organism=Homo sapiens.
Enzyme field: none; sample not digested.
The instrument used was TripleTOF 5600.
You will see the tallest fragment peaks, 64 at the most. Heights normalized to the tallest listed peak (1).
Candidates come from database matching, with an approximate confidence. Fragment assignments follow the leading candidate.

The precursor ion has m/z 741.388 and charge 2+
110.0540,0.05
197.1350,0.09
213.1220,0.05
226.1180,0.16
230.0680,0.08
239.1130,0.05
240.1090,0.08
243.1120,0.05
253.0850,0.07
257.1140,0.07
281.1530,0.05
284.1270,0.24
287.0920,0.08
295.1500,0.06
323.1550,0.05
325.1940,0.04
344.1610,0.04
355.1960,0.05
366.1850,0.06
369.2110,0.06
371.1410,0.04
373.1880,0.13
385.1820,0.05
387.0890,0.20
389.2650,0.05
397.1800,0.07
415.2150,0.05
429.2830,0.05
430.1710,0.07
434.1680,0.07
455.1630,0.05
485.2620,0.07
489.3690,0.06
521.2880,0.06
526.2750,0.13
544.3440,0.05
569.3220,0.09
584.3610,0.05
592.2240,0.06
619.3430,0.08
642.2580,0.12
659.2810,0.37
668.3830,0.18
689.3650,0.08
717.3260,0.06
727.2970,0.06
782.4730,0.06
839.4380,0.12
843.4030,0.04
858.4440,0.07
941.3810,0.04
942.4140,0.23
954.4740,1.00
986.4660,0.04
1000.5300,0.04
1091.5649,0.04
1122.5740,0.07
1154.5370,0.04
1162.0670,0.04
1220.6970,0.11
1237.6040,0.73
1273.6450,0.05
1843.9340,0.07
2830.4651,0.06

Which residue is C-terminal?
The residue is leucine or isoleucine (L/I).

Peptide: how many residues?
A total of 15 residues.

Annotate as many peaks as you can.
197.1350 = b2 +VP, 668.3830 = b6, 839.4380 = b9 +GGG, 954.4740 = b10 +D, 1122.5740 = b12 +PA, 1237.6040 = b13 +D, 284.1270 = internal DPA, 325.1940 = internal VPQ, 373.1880 = internal PQF, 569.3220 = internal PVPQF

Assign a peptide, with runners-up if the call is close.
1. VPVPQFGGGDPADII (0.99)

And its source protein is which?
Integral membrane protein 2C (ITM2C, Q9NQX7), residues 131 to 145.

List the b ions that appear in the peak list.
b2, b6, b9, b10, b12 and b13.

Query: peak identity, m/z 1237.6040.
The identity of the m/z 1237.6040 peak is b13: the first 13 residues (VPVPQFGGGDPAD), charge 1+.

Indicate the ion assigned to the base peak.
m/z 954.4740 represents b10, namely the first 10 residues (VPVPQFGGGD), charge 1+.